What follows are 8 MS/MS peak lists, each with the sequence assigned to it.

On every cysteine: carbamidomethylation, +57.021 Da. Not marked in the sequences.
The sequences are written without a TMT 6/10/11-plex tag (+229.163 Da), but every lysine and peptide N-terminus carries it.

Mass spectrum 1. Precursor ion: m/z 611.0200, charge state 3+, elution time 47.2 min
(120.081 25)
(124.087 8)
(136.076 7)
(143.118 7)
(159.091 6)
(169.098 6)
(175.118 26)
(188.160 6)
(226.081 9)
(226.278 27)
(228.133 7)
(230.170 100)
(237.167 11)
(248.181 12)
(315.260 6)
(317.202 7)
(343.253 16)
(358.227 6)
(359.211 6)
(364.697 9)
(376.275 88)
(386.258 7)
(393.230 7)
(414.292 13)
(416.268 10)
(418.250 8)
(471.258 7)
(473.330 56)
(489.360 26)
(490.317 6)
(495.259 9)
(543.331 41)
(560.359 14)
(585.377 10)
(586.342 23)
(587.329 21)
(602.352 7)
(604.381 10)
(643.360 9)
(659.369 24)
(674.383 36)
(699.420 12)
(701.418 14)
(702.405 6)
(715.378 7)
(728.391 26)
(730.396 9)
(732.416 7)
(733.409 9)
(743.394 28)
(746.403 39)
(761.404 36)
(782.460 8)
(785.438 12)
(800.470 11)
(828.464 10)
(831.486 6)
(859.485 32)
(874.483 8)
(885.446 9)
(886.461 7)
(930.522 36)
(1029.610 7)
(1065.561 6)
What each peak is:
376.275: y1 +K
473.330: y2 +P
237.167: y2^2+
560.359: y3 +S
543.331: y8^2+
317.202: b1 +S
416.268: b2 +V
602.352: b3 +W
659.369: b4 +G
746.403: b5 +S
859.485: b6 +L
930.522: b7 +A
785.438: y5-NH3
728.391: b5-H2O
831.486: a6
159.091: imm W
230.170: whole tag
Proposed sequence: SVWGSLAVQNSPK
Assignment confidence: 99%

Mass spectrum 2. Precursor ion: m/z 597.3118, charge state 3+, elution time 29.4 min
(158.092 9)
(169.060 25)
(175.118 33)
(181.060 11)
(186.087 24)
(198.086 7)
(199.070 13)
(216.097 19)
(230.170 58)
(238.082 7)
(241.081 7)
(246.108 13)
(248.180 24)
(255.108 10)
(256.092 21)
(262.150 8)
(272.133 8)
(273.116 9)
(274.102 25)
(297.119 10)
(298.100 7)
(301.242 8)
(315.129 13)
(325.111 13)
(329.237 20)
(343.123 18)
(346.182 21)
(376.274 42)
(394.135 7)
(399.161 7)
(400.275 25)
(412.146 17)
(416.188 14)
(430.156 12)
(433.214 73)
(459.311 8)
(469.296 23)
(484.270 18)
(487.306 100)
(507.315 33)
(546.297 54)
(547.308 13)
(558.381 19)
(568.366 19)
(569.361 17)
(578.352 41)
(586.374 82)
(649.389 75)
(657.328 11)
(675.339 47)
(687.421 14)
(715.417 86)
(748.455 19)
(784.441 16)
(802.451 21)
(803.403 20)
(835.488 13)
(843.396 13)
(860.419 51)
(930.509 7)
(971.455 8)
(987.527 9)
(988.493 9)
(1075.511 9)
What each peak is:
175.118: y1 +R
346.182: y3 +GN
433.214: y4 +S
546.297: y5 +I
675.339: y6 +E
803.403: y7 +Q
860.419: y8 +G
1075.511: y10 +SQ
329.237: b1 +V
400.275: b2 +A
487.306: b3 +S
586.374: b4 +V
715.417: b5 +E
802.451: b6 +S
930.509: b7 +Q
987.527: b8 +G
158.092: y1-NH3
272.133: y2-NH3
416.188: y4-NH3
657.328: y6-H2O
843.396: y8-NH3
971.455: y9-NH3
469.296: b3-H2O
568.366: b4-H2O
784.441: b6-H2O
301.242: a1
459.311: a3
558.381: a4
687.421: a5
186.087: internal-QG
198.086: internal-SQ-H2O
216.097: internal-SQ
255.108: internal-SQG-H2O
273.116: internal-SQG
297.119: internal-GQE-H2O
315.129: internal-GQE
230.170: whole tag
Proposed sequence: VASVESQGQEISGNR
Assignment confidence: 99%

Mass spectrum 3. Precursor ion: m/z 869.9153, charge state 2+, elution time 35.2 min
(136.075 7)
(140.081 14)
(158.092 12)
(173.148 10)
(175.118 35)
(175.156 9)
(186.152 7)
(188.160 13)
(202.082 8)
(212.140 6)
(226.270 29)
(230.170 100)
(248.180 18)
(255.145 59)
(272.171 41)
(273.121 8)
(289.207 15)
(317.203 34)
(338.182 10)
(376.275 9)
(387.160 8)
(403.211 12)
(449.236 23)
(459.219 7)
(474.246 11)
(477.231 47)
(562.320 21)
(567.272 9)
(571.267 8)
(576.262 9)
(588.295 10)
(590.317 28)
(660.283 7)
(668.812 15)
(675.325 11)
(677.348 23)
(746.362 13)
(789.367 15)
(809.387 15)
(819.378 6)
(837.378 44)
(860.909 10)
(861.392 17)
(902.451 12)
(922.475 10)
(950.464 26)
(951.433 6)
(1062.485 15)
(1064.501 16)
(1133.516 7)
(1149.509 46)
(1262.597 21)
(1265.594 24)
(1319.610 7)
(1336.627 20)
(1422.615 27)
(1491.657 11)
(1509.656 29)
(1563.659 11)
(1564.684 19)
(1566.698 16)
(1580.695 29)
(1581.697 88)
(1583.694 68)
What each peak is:
175.118: y1 +R
272.171: y2 +P
403.211: y3 +M
474.246: y4 +A
588.295: y5 +N
675.325: y6 +S
789.367: y7 +N
902.451: y8 +L
1062.485: y9 +C
1149.509: y10 +S
1262.597: y11 +I
1422.615: y12 +C
317.203: b1 +S
477.231: b2 +C
590.317: b3 +I
677.348: b4 +S
837.378: b5 +C
950.464: b6 +L
1064.501: b7 +N
1265.594: b9 +SN
1336.627: b10 +A
158.092: y1-NH3
255.145: y2-NH3
571.267: y5-NH3
459.219: b2-H2O
819.378: b5-H2O
1133.516: b8-H2O
1319.610: b10-NH3
289.207: a1
449.236: a2
562.320: a3
809.387: a5
860.909: precursor-H2O^2+
861.392: precursor-NH3^2+
202.082: internal-NS
273.121: internal-SNA
387.160: internal-NSNA
230.170: whole tag
Proposed sequence: SCISCLNSNAMPR
Assignment confidence: 99%

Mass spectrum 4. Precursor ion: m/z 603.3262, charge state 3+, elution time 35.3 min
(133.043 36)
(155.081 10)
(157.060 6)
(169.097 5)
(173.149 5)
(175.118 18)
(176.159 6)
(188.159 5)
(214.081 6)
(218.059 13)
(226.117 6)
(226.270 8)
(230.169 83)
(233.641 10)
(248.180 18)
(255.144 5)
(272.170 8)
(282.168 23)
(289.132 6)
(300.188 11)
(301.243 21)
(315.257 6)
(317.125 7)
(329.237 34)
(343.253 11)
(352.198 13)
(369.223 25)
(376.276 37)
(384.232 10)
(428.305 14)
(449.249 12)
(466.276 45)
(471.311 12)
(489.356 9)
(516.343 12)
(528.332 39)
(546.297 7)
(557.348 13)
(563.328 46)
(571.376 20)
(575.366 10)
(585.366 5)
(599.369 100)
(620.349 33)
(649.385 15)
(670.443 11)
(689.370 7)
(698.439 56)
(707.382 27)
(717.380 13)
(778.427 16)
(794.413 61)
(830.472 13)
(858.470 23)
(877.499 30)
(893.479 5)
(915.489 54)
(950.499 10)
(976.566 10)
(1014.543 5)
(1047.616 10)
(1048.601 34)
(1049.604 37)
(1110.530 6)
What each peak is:
175.118: y1 +R
272.170: y2 +P
369.223: y3 +P
466.276: y4 +P
233.641: y4^2+
563.328: y5 +P
282.168: y5^2+
620.349: y6 +G
707.382: y7 +S
794.413: y8 +S
893.479: y9 +V
950.499: y10 +G
1110.530: y11 +C
343.253: b1 +L
471.311: b2 +Q
528.332: b3 +G
599.369: b4 +A
698.439: b5 +V
858.470: b6 +C
915.489: b7 +G
255.144: y2-NH3
352.198: y3-NH3
449.249: y4-NH3
546.297: y5-NH3
689.370: y7-H2O
315.257: a1
571.376: a4
670.443: a5
830.472: a6
155.081: internal-GP
218.059: internal-CG
317.125: internal-VCG
133.043: imm C(cam)
230.169: whole tag
Proposed sequence: LQGAVCGVSSGPPPPR
Assignment confidence: 99%

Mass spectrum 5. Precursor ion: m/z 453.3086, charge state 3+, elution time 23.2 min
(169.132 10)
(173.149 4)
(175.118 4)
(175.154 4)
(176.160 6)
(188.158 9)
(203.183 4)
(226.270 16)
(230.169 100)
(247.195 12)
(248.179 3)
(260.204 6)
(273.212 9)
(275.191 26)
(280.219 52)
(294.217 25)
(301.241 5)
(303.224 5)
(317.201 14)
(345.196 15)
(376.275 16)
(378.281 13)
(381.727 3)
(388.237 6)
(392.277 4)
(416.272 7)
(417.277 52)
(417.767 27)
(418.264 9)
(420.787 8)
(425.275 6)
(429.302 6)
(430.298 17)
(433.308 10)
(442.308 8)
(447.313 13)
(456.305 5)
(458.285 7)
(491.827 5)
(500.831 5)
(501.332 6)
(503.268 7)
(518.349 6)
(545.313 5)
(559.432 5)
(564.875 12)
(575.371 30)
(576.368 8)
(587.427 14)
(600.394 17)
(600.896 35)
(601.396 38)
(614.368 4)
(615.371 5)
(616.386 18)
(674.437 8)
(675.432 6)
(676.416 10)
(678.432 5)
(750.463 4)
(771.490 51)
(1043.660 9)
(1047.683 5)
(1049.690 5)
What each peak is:
376.275: y1 +K
447.313: y2 +A
518.349: y3 +A
575.371: y4 +G
674.437: y5 +V
771.490: y6 +P
587.427: b1 +K
294.217: b1^2+
392.277: b3^2+ +PV
420.787: b4^2+ +G
456.305: b5^2+ +A
491.827: b6^2+ +A
429.302: y2-H2O
559.432: a1
230.169: whole tag
Proposed sequence: KPVGAAK
Assignment confidence: 99%

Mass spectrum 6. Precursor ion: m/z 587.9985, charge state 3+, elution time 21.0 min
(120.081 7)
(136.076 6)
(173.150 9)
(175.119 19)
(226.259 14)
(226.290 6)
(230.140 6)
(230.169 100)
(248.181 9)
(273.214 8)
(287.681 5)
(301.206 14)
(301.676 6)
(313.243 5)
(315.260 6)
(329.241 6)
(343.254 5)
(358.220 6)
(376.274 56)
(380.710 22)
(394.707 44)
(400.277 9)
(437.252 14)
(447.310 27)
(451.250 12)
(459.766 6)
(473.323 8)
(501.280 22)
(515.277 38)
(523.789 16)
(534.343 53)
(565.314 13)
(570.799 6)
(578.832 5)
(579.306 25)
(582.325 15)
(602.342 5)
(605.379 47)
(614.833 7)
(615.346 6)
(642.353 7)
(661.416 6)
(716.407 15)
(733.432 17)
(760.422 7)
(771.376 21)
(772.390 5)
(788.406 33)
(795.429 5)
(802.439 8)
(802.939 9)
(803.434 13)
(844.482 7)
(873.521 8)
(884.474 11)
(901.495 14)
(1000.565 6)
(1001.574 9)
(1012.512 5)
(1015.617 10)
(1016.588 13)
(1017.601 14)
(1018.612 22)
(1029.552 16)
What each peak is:
376.274: y1 +K
447.310: y2 +A
534.343: y3 +S
605.379: y4 +A
733.432: y5 +Q
602.342: b3 +RSE
301.676: b3^2+
788.406: b5 +GE
394.707: b5^2+
901.495: b6 +L
451.250: b6^2+
1029.552: b7 +Q
515.277: b7^2+
579.306: b8^2+ +Q
614.833: b9^2+ +A
716.407: y5-NH3
358.220: y5-H2O^2+
844.482: y6-NH3
771.376: b5-NH3
884.474: b6-NH3
1012.512: b7-NH3
570.799: b8-NH3^2+
582.325: precursor-NH3^3+
230.169: whole tag
Proposed sequence: RSEGELQQASAK
Assignment confidence: 99%

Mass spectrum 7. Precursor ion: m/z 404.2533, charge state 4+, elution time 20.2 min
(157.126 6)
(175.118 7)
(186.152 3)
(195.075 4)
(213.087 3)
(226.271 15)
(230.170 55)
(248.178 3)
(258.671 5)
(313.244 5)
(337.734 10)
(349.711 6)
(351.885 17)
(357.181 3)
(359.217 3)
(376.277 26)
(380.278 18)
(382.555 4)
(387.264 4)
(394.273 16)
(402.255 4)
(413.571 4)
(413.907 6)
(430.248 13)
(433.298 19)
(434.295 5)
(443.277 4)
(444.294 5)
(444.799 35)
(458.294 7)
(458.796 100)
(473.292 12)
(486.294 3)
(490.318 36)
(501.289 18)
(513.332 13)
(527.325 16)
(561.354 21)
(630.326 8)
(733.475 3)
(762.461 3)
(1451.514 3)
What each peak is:
376.277: y1 +K
490.318: y2 +N
561.354: y3 +A
349.711: y4^2+ +H
337.734: b2^2+ +SK
394.273: b3^2+ +L
458.796: b4^2+ +E
527.325: b5^2+ +H
351.885: b5^3+
473.292: y2-NH3
230.170: whole tag
Proposed sequence: SKLEHANK
Assignment confidence: 99%

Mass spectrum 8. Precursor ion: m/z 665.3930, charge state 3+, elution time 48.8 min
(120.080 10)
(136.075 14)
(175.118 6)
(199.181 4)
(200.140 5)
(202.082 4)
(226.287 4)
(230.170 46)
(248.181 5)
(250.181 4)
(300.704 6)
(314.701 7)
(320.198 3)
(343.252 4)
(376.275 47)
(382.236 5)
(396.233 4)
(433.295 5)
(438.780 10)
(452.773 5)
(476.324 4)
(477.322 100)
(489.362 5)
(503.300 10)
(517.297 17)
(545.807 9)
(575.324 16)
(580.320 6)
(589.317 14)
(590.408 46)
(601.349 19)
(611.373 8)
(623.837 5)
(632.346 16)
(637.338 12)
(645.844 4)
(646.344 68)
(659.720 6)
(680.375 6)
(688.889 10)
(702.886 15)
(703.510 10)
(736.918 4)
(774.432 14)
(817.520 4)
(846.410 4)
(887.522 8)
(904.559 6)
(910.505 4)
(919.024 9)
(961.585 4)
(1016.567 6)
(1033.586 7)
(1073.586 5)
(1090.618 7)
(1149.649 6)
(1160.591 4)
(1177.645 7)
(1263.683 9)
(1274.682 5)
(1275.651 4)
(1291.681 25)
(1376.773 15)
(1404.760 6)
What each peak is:
376.275: y1 +K
477.322: y2 +T
590.408: y3 +I
961.585: y7
343.252: b1 +L
250.181: b2^2+ +R
314.701: b3^2+ +E
396.233: b4^2+ +Y
452.773: b5^2+ +L
1033.586: b6 +E
517.297: b6^2+
1090.618: b7 +G
545.807: b7^2+
1177.645: b8 +S
589.317: b8^2+
1291.681: b9 +N
646.344: b9^2+
1404.760: b10 +L
702.886: b10^2+
611.373: b3-NH3
774.432: b4-NH3
887.522: b5-NH3
1016.567: b6-NH3
1073.586: b7-NH3
580.320: b8-H2O^2+
637.338: b9-H2O^2+
1149.649: a8
1263.683: a9
1376.773: a10
659.720: precursor-NH3^3+
202.082: internal-SN
136.075: imm Y
230.170: whole tag
Proposed sequence: LREYLEGSNLITK
Assignment confidence: 99%

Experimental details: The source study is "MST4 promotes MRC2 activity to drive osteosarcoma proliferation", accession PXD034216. organism=Homo sapiens. Proteins were subjected to digestion with trypsin. Fragment spectra were generated by HCD and measured on Orbitrap Fusion.